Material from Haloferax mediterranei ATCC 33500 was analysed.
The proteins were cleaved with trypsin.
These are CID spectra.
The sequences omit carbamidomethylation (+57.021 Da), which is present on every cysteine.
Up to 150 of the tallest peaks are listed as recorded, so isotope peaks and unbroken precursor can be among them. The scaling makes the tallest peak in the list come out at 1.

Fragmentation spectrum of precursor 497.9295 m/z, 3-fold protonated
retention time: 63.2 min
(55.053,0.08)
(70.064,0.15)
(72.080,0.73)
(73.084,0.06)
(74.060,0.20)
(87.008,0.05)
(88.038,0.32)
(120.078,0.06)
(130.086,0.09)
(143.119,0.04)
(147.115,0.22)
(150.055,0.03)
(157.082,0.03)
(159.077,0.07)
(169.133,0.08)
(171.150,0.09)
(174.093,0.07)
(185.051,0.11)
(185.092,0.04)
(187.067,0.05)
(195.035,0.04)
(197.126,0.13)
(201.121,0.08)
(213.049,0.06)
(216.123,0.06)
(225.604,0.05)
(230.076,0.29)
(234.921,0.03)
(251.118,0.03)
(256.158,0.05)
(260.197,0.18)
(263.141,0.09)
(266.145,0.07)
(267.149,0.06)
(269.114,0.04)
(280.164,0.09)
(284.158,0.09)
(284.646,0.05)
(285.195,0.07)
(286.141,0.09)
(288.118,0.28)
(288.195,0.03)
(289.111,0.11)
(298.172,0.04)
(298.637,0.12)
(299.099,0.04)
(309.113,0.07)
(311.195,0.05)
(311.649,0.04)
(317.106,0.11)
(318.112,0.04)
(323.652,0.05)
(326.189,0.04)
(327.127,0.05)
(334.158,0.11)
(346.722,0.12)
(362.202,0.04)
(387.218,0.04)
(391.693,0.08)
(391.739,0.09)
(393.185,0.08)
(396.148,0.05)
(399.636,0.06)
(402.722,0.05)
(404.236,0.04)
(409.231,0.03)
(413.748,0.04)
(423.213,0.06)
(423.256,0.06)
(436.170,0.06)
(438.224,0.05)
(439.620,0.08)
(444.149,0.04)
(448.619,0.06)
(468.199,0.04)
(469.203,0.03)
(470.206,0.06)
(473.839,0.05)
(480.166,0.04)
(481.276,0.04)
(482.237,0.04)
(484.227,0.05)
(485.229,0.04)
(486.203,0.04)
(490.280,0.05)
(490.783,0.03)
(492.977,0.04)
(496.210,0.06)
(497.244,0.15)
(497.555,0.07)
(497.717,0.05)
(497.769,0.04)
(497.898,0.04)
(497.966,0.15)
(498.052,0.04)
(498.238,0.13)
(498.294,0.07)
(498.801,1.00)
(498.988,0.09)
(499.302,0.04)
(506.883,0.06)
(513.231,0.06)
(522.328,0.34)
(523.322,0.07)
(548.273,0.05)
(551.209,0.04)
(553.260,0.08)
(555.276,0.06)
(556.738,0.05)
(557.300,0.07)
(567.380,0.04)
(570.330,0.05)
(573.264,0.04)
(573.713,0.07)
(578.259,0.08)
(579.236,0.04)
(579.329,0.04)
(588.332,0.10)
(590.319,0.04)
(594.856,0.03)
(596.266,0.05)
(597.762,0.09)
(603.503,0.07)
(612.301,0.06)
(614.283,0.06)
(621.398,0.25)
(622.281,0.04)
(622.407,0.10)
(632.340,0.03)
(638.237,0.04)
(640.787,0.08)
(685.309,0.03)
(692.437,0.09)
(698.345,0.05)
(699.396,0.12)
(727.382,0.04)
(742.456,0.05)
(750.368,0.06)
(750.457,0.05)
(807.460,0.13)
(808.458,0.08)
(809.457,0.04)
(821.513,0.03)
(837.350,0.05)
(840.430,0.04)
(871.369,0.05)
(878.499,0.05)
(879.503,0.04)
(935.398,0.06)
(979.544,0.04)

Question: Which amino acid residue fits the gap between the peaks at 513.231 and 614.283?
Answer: The interval measures 101.052 and matches threonine (T), residue mass 101.048.

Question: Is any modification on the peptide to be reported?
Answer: None to report.

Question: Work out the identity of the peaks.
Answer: 147.115: y1, 74.060: y1^2+, 260.197: y2, 423.256: y3, 522.328: y4, 621.398: y5, 692.437: y6, 346.722: y6^2+, 807.460: y7, 404.236: y7^2+, 878.499: y8, 979.544: y9, 490.280: y9^2+, 588.332: y11^2+, 230.076: b2, 317.106: b3, 513.231: b5, 614.283: b6, 685.309: b7, 871.369: b9, 130.086: y1-17, 481.276: y9-18^2+, 579.329: y11-18^2+, 213.049: b2-17, 299.099: b3-18, 396.148: b4-18, 496.210: b5-17, 596.266: b6-18, 88.038: a1, 289.111: a3, 185.092: int SP, 263.141: int VY, 284.158: int SPV, 286.141: int DAV, 288.118: int TAD, 555.276: int PVTADA, 70.064: immonium P, 72.080: immonium V, 73.084: immonium V M+1, 318.112: b3 M+1, 490.783: y9^2+ M+1, 808.458: y7 M+1, 809.457: y7 M+2, 879.503: y8 M+1

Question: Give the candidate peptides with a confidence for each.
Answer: DNSPVTADAVVYIK
ID confidence: very strong, 99%